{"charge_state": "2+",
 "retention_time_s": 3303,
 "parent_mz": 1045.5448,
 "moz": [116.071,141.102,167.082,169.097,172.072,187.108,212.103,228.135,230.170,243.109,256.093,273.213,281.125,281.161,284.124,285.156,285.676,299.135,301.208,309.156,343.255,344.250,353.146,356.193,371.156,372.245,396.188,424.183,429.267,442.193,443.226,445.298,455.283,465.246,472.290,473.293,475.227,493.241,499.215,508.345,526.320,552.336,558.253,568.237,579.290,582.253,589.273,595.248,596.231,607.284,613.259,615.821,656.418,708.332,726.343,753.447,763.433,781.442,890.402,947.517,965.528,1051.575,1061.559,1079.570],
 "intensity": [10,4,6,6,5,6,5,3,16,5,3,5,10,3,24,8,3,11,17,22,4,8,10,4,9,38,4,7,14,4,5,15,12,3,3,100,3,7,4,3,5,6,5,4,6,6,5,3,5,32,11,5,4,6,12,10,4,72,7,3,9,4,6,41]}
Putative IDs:
1. [+229.1629]-AATPPNPSNPADSAGNLVAP 90%
PTMs: a TMT 6/10/11-plex tag on the N-terminus
Formula: C87[13C]4H145N24[15N]O31
Calculated monoisotopic mass: 2089.0643 Da
Precursor mass error: +5.1 ppm
Intensity explained: 79%
Bonds covered: 8 of 19
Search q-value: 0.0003
Protein match: BAG family molecular chaperone regulator 3 (Bag3, Q9JLV1)
Taxon: Mus musculus
Order taken from the database: P4-N6, P7-S8, P10-V18
Matched peaks: 116.071 [y1], 169.097 [y2-H2O], 172.072 [int. GN], 187.108 [y2], 212.103 [int. PN], 228.135 [int. NL], 230.170 [intact tag], 243.109 [int. AGN], 273.213 [a1], 281.125 [int. NPS-H2O], 284.124 [int. PAD], 285.156 [int. GNL], 299.135 [int. NPS], 301.208 [b1], 309.156 [int. PPN], 344.250 [a2], 356.193 [int. AGNL], 371.156 [int. PADS], 372.245 [b2], 396.188 [int. PNPS], 442.193 [int. PADSA], 445.298 [a3], 455.283 [b3-H2O], 473.293 [b3], 493.241 [int. PPNPS], 499.215 [int. PADSAG], 552.336 [b4-H2O], 582.253 [int. PSNPAD], 607.284 [int. PPNPSN], 753.447 [a6], 763.433 [b6-H2O], 781.442 [b6], 947.517 [b8-H2O], 965.528 [b8], 1051.575 [a9], 1061.559 [b9-H2O], 1079.570 [b9]

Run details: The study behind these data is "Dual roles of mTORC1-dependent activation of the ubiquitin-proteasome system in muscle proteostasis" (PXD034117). Organism: Mus musculus. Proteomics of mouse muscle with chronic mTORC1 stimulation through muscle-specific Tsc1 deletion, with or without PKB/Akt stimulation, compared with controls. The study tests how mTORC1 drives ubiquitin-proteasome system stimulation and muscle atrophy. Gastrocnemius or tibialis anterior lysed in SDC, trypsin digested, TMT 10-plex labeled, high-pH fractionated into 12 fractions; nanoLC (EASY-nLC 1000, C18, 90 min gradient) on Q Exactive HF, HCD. Recorded for this sample: material: skeletal muscle. The sample was digested using trypsin. The data come from Q Exactive HF.